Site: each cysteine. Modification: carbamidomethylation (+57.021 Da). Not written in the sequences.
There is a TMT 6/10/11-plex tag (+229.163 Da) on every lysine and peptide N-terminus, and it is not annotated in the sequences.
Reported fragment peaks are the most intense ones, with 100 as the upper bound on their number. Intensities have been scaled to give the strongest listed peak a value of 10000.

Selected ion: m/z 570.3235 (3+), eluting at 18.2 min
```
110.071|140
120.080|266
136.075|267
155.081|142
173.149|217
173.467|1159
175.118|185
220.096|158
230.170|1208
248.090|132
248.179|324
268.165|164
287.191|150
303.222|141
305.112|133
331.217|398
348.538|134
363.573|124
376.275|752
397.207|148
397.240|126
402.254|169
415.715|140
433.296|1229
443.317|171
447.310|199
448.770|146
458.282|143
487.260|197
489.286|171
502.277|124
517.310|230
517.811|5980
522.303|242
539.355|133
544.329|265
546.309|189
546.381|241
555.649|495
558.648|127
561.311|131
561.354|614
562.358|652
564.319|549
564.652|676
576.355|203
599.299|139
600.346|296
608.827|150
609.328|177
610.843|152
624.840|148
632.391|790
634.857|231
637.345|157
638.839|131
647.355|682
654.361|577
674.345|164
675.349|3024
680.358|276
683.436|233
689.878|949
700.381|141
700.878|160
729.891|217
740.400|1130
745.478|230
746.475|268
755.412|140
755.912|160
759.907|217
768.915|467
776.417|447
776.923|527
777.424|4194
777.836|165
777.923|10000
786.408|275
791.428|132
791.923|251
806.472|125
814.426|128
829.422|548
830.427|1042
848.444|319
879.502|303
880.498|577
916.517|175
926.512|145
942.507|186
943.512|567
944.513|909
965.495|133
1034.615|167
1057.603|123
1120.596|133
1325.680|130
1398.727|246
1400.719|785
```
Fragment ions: none made
ID: unknown

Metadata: Material from Thermochaetoides thermophila was analysed. The peptides result from digestion with trypsin. Fragment spectra were generated by HCD and measured on Q Exactive Plus.